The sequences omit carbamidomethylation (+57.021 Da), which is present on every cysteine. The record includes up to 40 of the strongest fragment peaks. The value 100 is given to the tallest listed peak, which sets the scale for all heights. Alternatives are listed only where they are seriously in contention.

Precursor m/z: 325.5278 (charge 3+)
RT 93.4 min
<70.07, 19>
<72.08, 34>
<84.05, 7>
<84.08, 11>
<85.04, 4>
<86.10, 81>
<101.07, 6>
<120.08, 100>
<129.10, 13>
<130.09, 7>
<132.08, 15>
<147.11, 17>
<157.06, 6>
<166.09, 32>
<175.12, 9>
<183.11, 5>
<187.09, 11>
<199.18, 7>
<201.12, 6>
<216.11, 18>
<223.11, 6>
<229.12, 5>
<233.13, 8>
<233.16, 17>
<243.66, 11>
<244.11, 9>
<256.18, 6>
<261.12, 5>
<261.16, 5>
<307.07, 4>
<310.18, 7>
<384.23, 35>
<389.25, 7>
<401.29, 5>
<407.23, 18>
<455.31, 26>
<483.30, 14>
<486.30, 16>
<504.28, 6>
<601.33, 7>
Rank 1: FIIDPNKK
Match probability: 90%
Formula: C46H75N11O12; Theoretical neutral mass: 973.5597 Da; Explained intensity: 51%; Observed mass: 973.562 Da; Order not fixed by the main ion series: F1-I2, N6-K7
Peaks accounted for:
70.07,imm. P
84.08,imm. K-NH3
86.10,imm. L/I
120.08,imm. F
129.10,y1-H2O
130.09,y1-NH3
147.11,y1
201.12,ID-CO internal
229.12,ID internal
233.16,a2
243.66,y4++
261.16,b2
389.25,y3
486.30,y4
601.33,y5

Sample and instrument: Recorded for this sample: organism: Synechococcus; treatment: cyanophage infection. Enzyme: trypsin. Acquired on Q Exactive with HCD.